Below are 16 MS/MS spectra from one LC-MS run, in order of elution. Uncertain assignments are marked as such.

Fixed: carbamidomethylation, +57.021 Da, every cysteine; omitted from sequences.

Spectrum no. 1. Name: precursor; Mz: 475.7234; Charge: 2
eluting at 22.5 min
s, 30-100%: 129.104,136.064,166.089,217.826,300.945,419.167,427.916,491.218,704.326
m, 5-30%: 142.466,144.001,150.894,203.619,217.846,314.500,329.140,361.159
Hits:
1. VM(+15.99)NVGDDGK (good)
Error: +15.5 ppm
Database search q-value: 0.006
Protein's organism: Brochothrix thermosphacta
Neutral mass: 949.432 Da
Residues whose order the peaks leave open: V1-M2, G5-K9
Interpreted peaks: 491.218 (y5), 704.326 (y7 +NV), 361.159 (b3 +VM(+15.99)N)

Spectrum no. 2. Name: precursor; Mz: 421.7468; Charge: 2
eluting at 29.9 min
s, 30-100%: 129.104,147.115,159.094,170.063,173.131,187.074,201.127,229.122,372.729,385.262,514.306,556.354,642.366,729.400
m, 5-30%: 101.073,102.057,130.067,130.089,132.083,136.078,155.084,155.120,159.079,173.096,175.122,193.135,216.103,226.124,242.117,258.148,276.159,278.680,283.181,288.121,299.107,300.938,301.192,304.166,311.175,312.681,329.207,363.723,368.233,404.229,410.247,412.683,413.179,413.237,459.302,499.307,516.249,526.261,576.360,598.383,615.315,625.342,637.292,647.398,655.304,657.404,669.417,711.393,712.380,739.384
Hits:
1. LSQEPLR (firm)
Error: +15.7 ppm
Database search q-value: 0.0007
Neutral mass: 841.479 Da
Residues whose order the peaks leave open: P5-L6
Interpreted peaks: 175.122 (y1 +R), 385.262 (y3 +PL), 514.306 (y4 +E), 642.366 (y5 +Q), 729.400 (y6 +S), 201.127 (b2 +LS), 368.233 (y3-NH3), 625.342 (y5-NH3), 312.681 (y5-H2O^2), 711.393 (y6-H2O), 712.380 (y6-NH3), 311.175 (b3-H2O), 173.131 (a2), 301.192 (a3), 413.237 (precursor-NH3^2), 101.073 (imm. Q), 102.057 (imm. E)

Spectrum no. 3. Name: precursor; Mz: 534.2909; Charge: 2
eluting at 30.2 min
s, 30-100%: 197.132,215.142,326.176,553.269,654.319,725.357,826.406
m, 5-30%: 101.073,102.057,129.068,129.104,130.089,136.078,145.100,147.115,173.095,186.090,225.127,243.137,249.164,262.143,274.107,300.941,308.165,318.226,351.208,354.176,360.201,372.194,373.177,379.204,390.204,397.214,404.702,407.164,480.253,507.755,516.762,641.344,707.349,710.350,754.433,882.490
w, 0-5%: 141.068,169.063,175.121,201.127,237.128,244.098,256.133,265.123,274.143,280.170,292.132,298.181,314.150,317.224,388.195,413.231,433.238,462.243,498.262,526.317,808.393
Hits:
1. GQQIDLTHR (good)
Error: +14.3 ppm
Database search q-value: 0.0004
Protein's organism: Brochothrix thermosphacta
Neutral mass: 1066.567 Da
Residues whose order the peaks leave open: G1-Q2, T7-H8
Interpreted peaks: 175.121 (y1 +R), 413.231 (y3 +TH), 526.317 (y4 +L), 641.344 (y5 +D), 754.433 (y6 +I), 882.490 (y7 +Q), 186.090 (b2 +GQ), 314.150 (b3 +Q), 433.238 (y7-NH3^2), 169.063 (b2-NH3), 101.073 (imm. Q)

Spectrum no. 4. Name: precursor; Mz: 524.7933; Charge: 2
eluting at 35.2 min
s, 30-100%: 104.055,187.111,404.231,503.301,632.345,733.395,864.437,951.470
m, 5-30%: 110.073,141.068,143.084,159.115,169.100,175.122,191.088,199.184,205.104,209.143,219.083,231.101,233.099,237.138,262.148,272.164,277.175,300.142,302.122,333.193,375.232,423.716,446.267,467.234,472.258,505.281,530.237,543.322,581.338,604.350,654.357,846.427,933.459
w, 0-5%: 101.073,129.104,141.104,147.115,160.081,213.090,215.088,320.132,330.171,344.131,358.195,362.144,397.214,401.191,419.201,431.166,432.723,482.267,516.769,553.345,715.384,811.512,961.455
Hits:
1. ETTIVGVSSR (good)
Error: +15.3 ppm
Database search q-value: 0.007
Protein's organism: Brochothrix thermosphacta
Neutral mass: 1047.572 Da
Residues whose order the peaks leave open: E1-T2, T3-I4, G6-S9
Interpreted peaks: 175.122 (y1 +R), 505.281 (y5), 604.350 (y6 +V), 231.101 (b2 +ET), 213.090 (b2-H2O)
Looks chimeric with: VSMTEVAGTR [z=2] - 187.111 (b2), 333.193 (y3), 404.231 (y4), 419.201 (b4), 503.301 (y5), 632.345 (y6), 733.395 (y7), 864.437 (y8), 951.470 (y9)

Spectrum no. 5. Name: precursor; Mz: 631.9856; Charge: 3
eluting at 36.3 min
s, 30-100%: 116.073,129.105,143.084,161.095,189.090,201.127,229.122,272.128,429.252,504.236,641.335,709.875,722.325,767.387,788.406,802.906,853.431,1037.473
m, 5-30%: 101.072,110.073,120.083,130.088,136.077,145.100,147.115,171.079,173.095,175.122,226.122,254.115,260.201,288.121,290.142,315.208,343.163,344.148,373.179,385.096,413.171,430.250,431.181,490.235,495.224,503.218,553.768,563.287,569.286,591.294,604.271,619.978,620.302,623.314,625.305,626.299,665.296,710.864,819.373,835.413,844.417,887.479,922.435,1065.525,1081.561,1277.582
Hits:
1. STTADSHLGHVFPDGPQK (firm)
Error: +17.6 ppm
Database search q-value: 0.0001
Protein's organism: Brochothrix thermosphacta
Neutral mass: 1892.935 Da
Residues whose order the peaks leave open: S1-T2, S6-L8, G9-H10, P13-D14, G15-Q17
Interpreted peaks: 147.115 (y1 +K), 429.252 (y4 +GPQ), 641.335 (y6 +PD), 788.406 (y7 +F), 887.479 (y8 +V), 1081.561 (y10 +GH), 709.875 (y13^2 +SHL), 767.387 (y14^2 +D), 802.906 (y15^2 +A), 853.431 (y16^2 +T), 189.090 (b2 +ST), 290.142 (b3 +T), 504.236 (b10^2), 553.768 (b11^2 +V), 129.105 (y1-H2O), 130.088 (y1-NH3), 171.079 (b2-H2O), 272.128 (b3-H2O), 343.163 (b4-H2O), 161.095 (a2), 145.100 (TA-CO internal), 173.095 (TA internal), 226.122 (PQ internal), 495.224 (PDGPQ internal), 101.072 (imm. Q), 110.073 (imm. H), 120.083 (imm. F)

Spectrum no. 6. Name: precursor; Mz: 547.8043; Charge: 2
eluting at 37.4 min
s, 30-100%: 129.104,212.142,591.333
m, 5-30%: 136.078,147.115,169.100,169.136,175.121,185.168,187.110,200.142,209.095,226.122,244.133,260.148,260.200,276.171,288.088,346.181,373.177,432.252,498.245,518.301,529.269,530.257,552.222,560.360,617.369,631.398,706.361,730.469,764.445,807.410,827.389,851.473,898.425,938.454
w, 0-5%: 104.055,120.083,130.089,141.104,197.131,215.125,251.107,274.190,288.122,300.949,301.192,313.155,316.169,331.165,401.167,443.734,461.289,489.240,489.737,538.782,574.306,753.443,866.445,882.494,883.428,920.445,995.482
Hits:
1. DKSFVLETR (good)
Error: +15.8 ppm
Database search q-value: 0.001
Neutral mass: 1093.594 Da
Residues whose order the peaks leave open: D1-K2, L6-E7
Interpreted peaks: 175.121 (y1 +R), 276.171 (y2 +T), 518.301 (y4 +LE), 617.369 (y5 +V), 764.445 (y6 +F), 851.473 (y7 +S), 244.133 (b2 +DK), 331.165 (b3 +S), 226.122 (b2-H2O), 313.155 (b3-H2O), 120.083 (imm. F)

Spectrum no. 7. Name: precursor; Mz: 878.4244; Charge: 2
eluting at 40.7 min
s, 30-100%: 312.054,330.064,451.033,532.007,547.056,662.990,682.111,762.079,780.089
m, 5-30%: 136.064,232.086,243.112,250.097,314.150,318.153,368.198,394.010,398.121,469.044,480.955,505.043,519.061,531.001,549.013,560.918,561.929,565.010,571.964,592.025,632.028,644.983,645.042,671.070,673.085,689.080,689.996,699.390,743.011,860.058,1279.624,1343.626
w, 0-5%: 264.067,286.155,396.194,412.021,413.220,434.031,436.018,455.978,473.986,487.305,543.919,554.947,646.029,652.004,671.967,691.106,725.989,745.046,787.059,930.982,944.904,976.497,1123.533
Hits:
1. GANAVGYM(+15.99)NYPDNVVR (good)
Error: +16.9 ppm
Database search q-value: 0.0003
Neutral mass: 1754.834 Da
Residues whose order the peaks leave open: G1-N3, G6-Y7, N9-Y10, P11-D12, N13-R16
Interpreted peaks: 487.305 (y4), 699.390 (y6 +PD), 976.497 (y8 +NY), 1123.533 (y9 +M(+15.99)), 1343.626 (y11 +GY), 243.112 (b3 +GAN), 314.150 (b4 +A), 413.220 (b5 +V), 1279.624 (y11-CH4SO), 396.194 (b5-NH3), 286.155 (a4)

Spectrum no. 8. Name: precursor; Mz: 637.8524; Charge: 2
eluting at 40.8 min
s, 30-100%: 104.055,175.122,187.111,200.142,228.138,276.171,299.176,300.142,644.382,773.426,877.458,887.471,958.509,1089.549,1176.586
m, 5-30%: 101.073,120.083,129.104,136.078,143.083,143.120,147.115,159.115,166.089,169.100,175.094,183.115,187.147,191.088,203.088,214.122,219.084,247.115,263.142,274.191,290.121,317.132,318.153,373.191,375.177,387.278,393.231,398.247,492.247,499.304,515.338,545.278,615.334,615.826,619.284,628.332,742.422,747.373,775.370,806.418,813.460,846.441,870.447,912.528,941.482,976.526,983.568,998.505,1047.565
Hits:
1. NLAVASTM(+15.99)GPGLK (good)
Error: +15.9 ppm
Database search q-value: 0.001
Protein's organism: Brochothrix thermosphacta
Neutral mass: 1273.690 Da
Residues whose order the peaks leave open: N1-L2, S6-L12
Interpreted peaks: 147.115 (y1 +K), 806.418 (y8), 877.458 (y9 +A), 976.526 (y10 +V), 1047.565 (y11 +A), 228.138 (b2 +NL), 299.176 (b3 +A), 398.247 (b4 +V), 129.104 (y1-H2O), 742.422 (y8-CH4SO), 813.460 (y9-CH4SO), 912.528 (y10-CH4SO), 958.509 (y10-H2O), 983.568 (y11-CH4SO), 200.142 (a2), 104.055 (imm. M)
Looks chimeric with: VSMANEEQLVR [z=2] - 175.122 (y1), 187.111 (b2), 274.191 (y2), 318.153 (b3), 387.278 (y3), 515.338 (y4), 644.382 (y5), 773.426 (y6), 887.471 (y7), 1089.549 (y9), 1176.586 (y10)

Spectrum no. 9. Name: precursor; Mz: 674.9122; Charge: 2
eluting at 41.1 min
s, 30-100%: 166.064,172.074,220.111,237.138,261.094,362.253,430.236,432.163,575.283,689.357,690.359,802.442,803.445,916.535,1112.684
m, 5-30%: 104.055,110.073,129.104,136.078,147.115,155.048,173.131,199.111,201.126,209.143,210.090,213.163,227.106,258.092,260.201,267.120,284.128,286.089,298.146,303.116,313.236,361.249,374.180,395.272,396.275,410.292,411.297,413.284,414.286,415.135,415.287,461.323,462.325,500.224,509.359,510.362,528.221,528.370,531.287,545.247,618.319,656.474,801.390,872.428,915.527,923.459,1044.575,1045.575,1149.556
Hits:
1. VHPVTLVNTLQK (fair)
Neutral mass: 1347.810 Da
Interpreted peaks: 147.115 (y1 +K), 916.535 (y8), 1112.684 (y10 +PV), 237.138 (b2 +VH), 209.143 (a2), 110.073 (imm. H)

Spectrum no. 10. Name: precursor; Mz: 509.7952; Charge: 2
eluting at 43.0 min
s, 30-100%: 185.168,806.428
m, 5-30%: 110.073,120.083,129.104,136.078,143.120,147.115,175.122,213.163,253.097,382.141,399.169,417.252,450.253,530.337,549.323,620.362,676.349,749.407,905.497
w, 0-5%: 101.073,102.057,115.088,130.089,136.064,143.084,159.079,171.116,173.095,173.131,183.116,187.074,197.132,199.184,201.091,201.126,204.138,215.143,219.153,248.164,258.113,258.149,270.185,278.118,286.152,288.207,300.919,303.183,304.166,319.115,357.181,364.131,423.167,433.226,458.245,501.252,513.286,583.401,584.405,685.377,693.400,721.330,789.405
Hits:
1. LVGEAVFQR (firm)
Error: +14.8 ppm
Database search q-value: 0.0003
Protein's organism: Brochothrix thermosphacta
Neutral mass: 1017.576 Da
Residues whose order the peaks leave open: none
Interpreted peaks: 175.122 (y1 +R), 303.183 (y2 +Q), 450.253 (y3 +F), 549.323 (y4 +V), 620.362 (y5 +A), 749.407 (y6 +E), 806.428 (y7 +G), 905.497 (y8 +V), 213.163 (b2 +LV), 270.185 (b3 +G), 286.152 (y2-NH3), 433.226 (y3-NH3), 789.405 (y7-NH3), 185.168 (a2), 143.120 (AV-CO internal), 159.079 (GE-CO internal), 171.116 (AV internal), 173.095 (EA-CO internal), 187.074 (GE internal), 201.091 (EA internal), 258.113 (GEA internal), 357.181 (VGEA internal), 101.073 (imm. Q), 102.057 (imm. E), 120.083 (imm. F)

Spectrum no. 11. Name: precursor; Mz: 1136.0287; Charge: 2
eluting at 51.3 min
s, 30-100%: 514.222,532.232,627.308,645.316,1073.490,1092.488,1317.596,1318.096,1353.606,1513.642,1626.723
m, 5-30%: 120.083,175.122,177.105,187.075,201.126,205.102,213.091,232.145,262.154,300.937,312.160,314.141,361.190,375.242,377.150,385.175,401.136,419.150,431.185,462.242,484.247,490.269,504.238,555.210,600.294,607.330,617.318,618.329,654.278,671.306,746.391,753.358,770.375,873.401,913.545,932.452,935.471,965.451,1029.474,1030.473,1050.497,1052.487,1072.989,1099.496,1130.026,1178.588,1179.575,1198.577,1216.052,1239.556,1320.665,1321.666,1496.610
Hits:
1. ISDDTIICNFCGEQQDISR (good)
Error: +21.3 ppm
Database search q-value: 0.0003
Protein's organism: Brochothrix thermosphacta
Neutral mass: 2270.043 Da
Residues whose order the peaks leave open: I1-S2, G12-E13
Interpreted peaks: 175.122 (y1 +R), 262.154 (y2 +S), 375.242 (y3 +I), 490.269 (y4 +D), 618.329 (y5 +Q), 746.391 (y6 +Q), 932.452 (y8 +GE), 1092.488 (y9 +C), 1239.556 (y10 +F), 1353.606 (y11 +N), 1513.642 (y12 +C), 1626.723 (y13 +I), 201.126 (b2 +IS), 431.185 (b4 +DD), 532.232 (b5 +T), 645.316 (b6 +I), 1496.610 (y12-NH3), 514.222 (b5-H2O), 627.308 (b6-H2O), 504.238 (a5), 617.318 (a6), 187.075 (GE internal), 419.150 (SDDT internal), 120.083 (imm. F)

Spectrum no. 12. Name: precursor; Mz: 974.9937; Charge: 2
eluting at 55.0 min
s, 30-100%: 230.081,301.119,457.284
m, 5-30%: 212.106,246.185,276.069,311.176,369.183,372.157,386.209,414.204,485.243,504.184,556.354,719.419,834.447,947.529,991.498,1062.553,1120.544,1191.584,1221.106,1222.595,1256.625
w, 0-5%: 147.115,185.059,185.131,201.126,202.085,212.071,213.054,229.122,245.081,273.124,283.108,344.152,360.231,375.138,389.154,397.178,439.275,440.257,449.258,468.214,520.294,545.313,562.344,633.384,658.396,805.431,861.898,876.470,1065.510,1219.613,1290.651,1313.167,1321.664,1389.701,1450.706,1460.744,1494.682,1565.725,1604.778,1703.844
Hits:
1. EVIM(+15.99)ASDTDEALLEQLR (good)
Error: +13.8 ppm
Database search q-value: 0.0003
Protein's organism: Brochothrix thermosphacta
Neutral mass: 1947.973 Da
Residues whose order the peaks leave open: E1-V2, I3-M4, S6-L12, E14-R17
Interpreted peaks: 545.313 (y4), 658.396 (y5 +L), 1389.701 (y12), 1460.744 (y13 +A), 229.122 (b2 +EV), 1703.844 (y15-NH3), 201.126 (a2)
Looks chimeric with: DNAIAPTIHLNEADEVCDLDYVPNVK [z=3] - 147.115 (y1), 230.081 (b2), 246.185 (y2), 301.119 (b3), 360.231 (y3), 414.204 (b4), 457.284 (y4), 485.243 (b5), 556.354 (y5), 719.419 (y6), 834.447 (y7), 947.529 (y8), 1222.595 (y10), 1321.664 (y11), 1450.706 (y12), 1604.778 (b15)

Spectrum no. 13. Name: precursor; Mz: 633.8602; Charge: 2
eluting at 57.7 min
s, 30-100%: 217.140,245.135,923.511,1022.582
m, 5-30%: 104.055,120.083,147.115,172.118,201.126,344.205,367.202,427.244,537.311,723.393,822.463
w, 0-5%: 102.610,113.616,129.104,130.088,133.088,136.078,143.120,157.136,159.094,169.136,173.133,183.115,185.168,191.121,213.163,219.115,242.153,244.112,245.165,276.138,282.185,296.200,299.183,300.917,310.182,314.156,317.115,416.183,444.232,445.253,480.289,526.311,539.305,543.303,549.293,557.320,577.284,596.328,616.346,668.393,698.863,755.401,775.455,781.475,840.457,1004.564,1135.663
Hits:
1. MIVTVWGIGYK (firm)
Error: +17.1 ppm
Neutral mass: 1265.706 Da
Residues whose order the peaks leave open: none
Interpreted peaks: 147.115 (y1 +K), 310.182 (y2 +Y), 367.202 (y3 +G), 480.289 (y4 +I), 537.311 (y5 +G), 723.393 (y6 +W), 822.463 (y7 +V), 923.511 (y8 +T), 1022.582 (y9 +V), 1135.663 (y10 +I), 245.135 (b2 +MI), 344.205 (b3 +V), 445.253 (b4 +T), 129.104 (y1-H2O), 130.088 (y1-NH3), 1004.564 (y9-H2O), 427.244 (b4-H2O), 526.311 (b5-H2O), 217.140 (a2), 173.133 (VT-CO internal), 183.115 (VT-H2O internal), 185.168 (IV-CO internal), 201.126 (VT internal), 213.163 (IV internal), 244.112 (WG internal), 444.232 (TVWG internal), 104.055 (imm. M), 136.078 (imm. Y), 159.094 (imm. W)

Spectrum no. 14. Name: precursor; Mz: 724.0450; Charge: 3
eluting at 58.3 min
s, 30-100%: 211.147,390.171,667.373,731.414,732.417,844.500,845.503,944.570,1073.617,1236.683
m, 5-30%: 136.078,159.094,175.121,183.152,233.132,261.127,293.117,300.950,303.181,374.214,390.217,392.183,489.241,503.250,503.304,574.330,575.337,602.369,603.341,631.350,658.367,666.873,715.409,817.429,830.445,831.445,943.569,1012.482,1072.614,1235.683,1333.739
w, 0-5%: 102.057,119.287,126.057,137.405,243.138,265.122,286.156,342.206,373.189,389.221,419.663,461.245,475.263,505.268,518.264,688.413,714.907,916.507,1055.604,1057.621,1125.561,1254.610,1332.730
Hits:
1. IIHFNEEELEVWLENQK (good)
Error: +17.9 ppm
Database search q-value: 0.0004
Neutral mass: 2169.113 Da
Residues whose order the peaks leave open: I1-E8, N15-K17
Interpreted peaks: 389.221 (y3 +NQK), 518.264 (y4 +E), 631.350 (y5 +L), 817.429 (y6 +W), 916.507 (y7 +V), 1012.482 (b8), 1125.561 (b9 +L), 1254.610 (b10 +E), 102.057 (imm. E), 159.094 (imm. W)
Looks chimeric with: IPYEVLEVISQR [z=2] - 175.121 (y1), 211.147 (b2), 303.181 (y2), 374.214 (b3), 390.217 (y3), 602.369 (y5), 715.409 (b6), 731.414 (y6), 844.500 (y7), 943.569 (y8), 1072.614 (y9), 1235.683 (y10), 1332.730 (y11)

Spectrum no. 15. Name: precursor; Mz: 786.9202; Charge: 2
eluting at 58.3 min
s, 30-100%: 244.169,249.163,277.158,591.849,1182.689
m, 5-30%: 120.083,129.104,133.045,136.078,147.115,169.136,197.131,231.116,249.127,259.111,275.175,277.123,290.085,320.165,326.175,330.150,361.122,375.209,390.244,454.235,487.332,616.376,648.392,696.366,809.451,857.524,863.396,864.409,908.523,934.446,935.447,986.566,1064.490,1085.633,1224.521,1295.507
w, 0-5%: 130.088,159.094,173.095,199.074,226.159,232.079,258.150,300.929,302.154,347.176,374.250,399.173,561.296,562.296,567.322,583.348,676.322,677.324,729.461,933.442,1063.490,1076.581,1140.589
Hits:
1. TAFLDYAM(+15.99)SVIVAR (tentative)
Neutral mass: 1571.826 Da
Interpreted peaks: 1140.589 (y10), 173.095 (b2 +TA), 320.165 (b3 +F), 302.154 (b3-H2O), 120.083 (imm. F), 136.078 (imm. Y)

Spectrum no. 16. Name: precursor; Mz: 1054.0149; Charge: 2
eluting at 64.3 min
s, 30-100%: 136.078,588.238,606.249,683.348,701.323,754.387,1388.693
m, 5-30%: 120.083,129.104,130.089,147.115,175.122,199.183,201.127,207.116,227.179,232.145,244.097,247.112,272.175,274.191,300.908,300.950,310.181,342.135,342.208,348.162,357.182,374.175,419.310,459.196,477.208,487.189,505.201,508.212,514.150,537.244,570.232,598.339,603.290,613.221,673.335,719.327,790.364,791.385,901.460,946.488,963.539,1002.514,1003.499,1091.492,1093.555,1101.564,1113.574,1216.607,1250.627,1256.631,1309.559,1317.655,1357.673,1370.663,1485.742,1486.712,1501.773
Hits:
1. (-17.03)-QETYTIATDVTFAPFEYK (firm)
Error: +15.1 ppm
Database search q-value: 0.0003
Protein's organism: Brochothrix thermosphacta
Neutral mass: 2106.015 Da
Residues whose order the peaks leave open: Q1-T3, D9-V10, P14-E16
Interpreted peaks: 147.115 (y1 +K), 310.181 (y2 +Y), 683.348 (y5 +PFE), 754.387 (y6 +A), 901.460 (y7 +F), 1002.514 (y8 +T), 1216.607 (y10 +DV), 1317.655 (y11 +T), 1388.693 (y12 +A), 1501.773 (y13 +I), 342.135 (b3 +(-17.03)-QET), 505.201 (b4 +Y), 606.249 (b5 +T), 129.104 (y1-H2O), 130.089 (y1-NH3), 487.189 (b4-H2O), 588.238 (b5-H2O), 701.323 (b6-H2O), 477.208 (a4), 201.127 (VT internal), 374.175 (PFE internal), 537.244 (PFEY internal), 120.083 (imm. F), 136.078 (imm. Y)

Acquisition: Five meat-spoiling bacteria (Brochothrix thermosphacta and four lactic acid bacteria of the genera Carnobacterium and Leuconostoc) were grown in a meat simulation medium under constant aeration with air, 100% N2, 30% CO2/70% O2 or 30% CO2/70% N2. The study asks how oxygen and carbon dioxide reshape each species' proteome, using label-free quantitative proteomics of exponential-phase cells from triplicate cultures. Conditions of this sample: material: bacterial cells; medium: meat simulation medium; time: exponential growth phase. The proteins underwent trypsin digestion. Instrument used: Q Exactive HF-X. Fragmentation used: HCD.